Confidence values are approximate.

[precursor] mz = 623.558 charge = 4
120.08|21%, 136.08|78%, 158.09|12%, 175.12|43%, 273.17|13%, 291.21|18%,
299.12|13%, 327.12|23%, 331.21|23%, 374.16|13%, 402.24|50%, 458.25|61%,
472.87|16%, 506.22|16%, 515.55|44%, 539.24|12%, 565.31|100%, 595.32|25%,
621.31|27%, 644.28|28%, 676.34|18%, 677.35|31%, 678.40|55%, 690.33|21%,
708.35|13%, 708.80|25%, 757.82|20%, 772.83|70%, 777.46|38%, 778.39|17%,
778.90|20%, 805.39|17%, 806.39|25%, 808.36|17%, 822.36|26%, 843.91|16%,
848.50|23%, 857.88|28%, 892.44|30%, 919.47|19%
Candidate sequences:
- [iTRAQ4plex]-QGQYSPMAIEEQVAVIYAGVR + a calcium ion in place of two protons (+37.947 Da) (site open), probability 0.90
Source protein: ATP synthase F(1) complex subunit alpha, mitochondrial (Atp5f1a, Q03265)
Position in protein: 473-493
Species: Mus musculus
Ion assignments: y1 +R 175.12 | y3 +GV 331.21 | y4 +A 402.24 | y5 +Y 565.31 | y6 +I 678.40 | y7 +V 777.46 | y8 +A 848.50 | y14++ 778.39 | y15++ +M 843.91 | y16++ +P 892.44 | b1 +[iTRAQ4plex]-Q 273.17 | b3 +GQ 458.25 | b4 +Y 621.31 | b5 +S 708.35 | b6 +P 805.39 | y1-NH3 158.09 | b5-H2O 690.33 | immonium Y 136.08 | y14++ isotope 778.90

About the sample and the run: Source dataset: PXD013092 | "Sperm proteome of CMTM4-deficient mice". Sample source (organism): Mus musculus. Experimental condition: material: sperm; itraq mix: Cmtm4 knockout and wild type. Proteins were proteolysed with trypsin. The measurements were made on Q Exactive.